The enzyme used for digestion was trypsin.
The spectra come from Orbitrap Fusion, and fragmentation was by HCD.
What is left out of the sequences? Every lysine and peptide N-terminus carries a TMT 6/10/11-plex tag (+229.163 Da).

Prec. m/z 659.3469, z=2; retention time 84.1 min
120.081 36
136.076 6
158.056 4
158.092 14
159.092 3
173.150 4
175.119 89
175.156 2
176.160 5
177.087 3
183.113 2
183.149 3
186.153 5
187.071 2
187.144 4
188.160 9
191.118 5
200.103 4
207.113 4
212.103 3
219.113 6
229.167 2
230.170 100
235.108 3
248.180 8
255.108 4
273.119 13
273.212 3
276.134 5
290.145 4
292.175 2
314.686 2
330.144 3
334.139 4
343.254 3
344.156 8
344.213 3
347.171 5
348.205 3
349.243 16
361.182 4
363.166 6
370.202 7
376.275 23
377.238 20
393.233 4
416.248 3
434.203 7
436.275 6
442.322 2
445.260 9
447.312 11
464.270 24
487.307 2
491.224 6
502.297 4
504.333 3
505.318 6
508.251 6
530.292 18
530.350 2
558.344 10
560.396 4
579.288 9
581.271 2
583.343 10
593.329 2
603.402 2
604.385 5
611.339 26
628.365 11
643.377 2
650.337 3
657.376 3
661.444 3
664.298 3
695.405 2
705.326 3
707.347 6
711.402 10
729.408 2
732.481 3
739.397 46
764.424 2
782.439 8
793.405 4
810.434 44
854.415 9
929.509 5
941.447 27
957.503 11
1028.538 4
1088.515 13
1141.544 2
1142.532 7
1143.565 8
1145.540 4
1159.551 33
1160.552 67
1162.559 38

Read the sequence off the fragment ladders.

The uncharged mass of the precursor at m/z 659.3469 (2+) is 1316.679 Da.

Starting from water plus a proton (19.018), the y series reads from the C-terminus:
y1 175.119: +156.101 = R
y2 290.145: +115.026 = D
y3 361.182: +71.037 = A
y4 508.251: +147.069 = F
y5 579.288: +71.037 = A
y6 707.347: +128.059 = Q
y7 854.415: +147.068 = F
y8 941.447: +87.032 = S
Step from the final y ion to the whole peptide (MH+): 376.24 = F with the terminal +229.16

b series, N-terminal end first, starting from the mass of a proton (1.007):
b1 377.238: +376.231 = F with the terminal +229.16
b2 464.270: +87.032 = S
b3 611.339: +147.069 = F
b4 739.397: +128.058 = Q
b5 810.434: +71.037 = A
b6 957.503: +147.069 = F
b7 1028.538: +71.035 = A
b8 1143.565: +115.027 = D
What remains between the final b ion and the whole peptide (MH+, less water)? 156.11 = R

The matched peptide reads FSFQAFADR and has a calculated mass of 1316.672 Da.

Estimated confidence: high
Fragment annotation: imm(F) 120.081, y1-NH3 158.092, y1 175.119, internal-AD 187.071, internal-AF-CO 191.118, internal-QA 200.103, internal-SF-CO 207.113, internal-AF 219.113, intact tag 230.170, internal-SF 235.108, y2-NH3 273.119, internal-FQ 276.134, y2 290.145, internal-FAD 334.139, y3-NH3 344.156, internal-FQA 347.171, a1 349.243, y3 361.182, internal-SFQ 363.166, b1 377.238, internal-SFQA 434.203, a2 436.275, b2 464.270, y4-NH3 491.224, y4 508.251, y5 579.288, a3 583.343, b3-H2O 593.329, b3 611.339, p-H2O++ 650.337, y6 707.347, a4 711.402, b4 739.397, a5 782.439, b5-NH3 793.405, b5 810.434, y7 854.415, a6 929.509, y8 941.447, b6 957.503, b7 1028.538, b8 1143.565